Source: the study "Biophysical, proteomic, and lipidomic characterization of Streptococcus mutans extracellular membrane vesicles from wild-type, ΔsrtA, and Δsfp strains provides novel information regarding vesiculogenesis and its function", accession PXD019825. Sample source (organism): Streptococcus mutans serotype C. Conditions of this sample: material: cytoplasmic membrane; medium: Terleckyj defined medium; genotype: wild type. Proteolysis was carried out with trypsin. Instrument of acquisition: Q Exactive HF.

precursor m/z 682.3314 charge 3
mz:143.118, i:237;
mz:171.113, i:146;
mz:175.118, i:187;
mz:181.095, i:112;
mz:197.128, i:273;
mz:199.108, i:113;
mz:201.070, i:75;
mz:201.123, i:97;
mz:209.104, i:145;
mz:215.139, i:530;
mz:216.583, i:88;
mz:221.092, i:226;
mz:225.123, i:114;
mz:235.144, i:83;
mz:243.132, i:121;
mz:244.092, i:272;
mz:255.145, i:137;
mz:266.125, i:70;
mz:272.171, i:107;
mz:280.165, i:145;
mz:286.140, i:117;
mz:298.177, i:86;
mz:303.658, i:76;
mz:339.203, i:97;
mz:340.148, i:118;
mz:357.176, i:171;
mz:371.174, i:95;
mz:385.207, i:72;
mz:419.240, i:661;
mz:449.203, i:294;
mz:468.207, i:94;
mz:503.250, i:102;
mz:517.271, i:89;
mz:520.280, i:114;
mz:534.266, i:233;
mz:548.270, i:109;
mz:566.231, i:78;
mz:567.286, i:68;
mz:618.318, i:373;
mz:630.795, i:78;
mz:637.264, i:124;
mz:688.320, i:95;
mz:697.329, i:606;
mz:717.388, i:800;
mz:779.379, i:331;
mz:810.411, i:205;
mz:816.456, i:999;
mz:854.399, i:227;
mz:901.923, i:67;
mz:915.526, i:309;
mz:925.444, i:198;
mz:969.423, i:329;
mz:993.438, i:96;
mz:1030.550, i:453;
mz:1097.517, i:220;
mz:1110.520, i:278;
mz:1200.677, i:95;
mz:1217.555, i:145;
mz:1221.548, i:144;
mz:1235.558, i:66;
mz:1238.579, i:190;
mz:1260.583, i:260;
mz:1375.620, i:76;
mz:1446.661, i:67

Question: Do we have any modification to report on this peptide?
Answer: No modifications to list.

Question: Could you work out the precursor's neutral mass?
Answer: Computed: 2043.972 Da. Method: (m/z − 1.00728) × 3.

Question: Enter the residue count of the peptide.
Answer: 17 residues.

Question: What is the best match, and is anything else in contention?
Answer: EIDQLAHQGQDIYDFPR, 0.99

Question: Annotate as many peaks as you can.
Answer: 175.12 y1, 272.17 y2, 419.24 y3, 534.27 y4, 697.33 y5, 810.41 y6, 925.44 y7, 1110.52 y9, 1238.58 y10, 1375.62 y11, 688.32 y11(2+), 1446.66 y12, 901.92 y15(2+), 243.13 b2, 1235.56 b11, 255.15 y2-NH3, 1221.55 y10-NH3, 225.12 b2-H2O, 340.15 b3-H2O, 468.21 b4-H2O, 1217.56 b11-H2O, 215.14 a2, 357.18 internal IDQ